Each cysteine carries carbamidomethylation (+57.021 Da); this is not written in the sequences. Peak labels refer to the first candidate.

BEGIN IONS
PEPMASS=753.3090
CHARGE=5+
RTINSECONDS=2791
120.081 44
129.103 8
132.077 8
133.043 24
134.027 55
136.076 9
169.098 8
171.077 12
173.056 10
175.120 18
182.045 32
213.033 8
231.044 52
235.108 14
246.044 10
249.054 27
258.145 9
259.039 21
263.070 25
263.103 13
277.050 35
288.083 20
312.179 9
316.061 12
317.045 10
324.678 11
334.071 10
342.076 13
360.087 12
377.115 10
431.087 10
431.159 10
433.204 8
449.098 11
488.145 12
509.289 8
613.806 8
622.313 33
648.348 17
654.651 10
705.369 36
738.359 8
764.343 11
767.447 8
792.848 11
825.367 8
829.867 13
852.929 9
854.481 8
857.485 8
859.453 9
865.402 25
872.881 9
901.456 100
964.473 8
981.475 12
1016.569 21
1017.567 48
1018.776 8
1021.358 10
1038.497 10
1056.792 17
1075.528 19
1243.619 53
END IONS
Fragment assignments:
* 175.120 = y_1+
* 648.348 = y_5+
* 324.678 = y_5++
* 705.369 = y_6+
* 865.402 = y_7+
* 433.204 = y_7++
* 964.473 = y_8+
* 738.359 = y_12++
* 852.929 = y_14++
* 901.456 = y_15++
* 981.475 = y_16++
* 654.651 = y_16+++
* 1056.792 = y_26+++
* 133.043 = a_1+
* 288.083 = int. DGD
* 120.081 = immonium F
Top candidate: CDGDFDCEDRTDEAN[Deamidated]CPTKRPEEVCGPTQFR [0.65]; alternatively CDGDFDCEDRTDEANCPTKRPEEVCGPTQFR selected as M+1 [0.20]
Measured neutral mass: 3761.509 Da

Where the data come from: Species: Homo sapiens. Recorded for this sample: clinical group: histologically normal; time: fetal; material: heart; extract: basic reversed-phase peptide fractionation; method: basic reversed-phase fractionation, LTQ Orbitrap Elite; fraction: 02. The peptides result from digestion with trypsin. For these spectra the fragmentation method was HCD.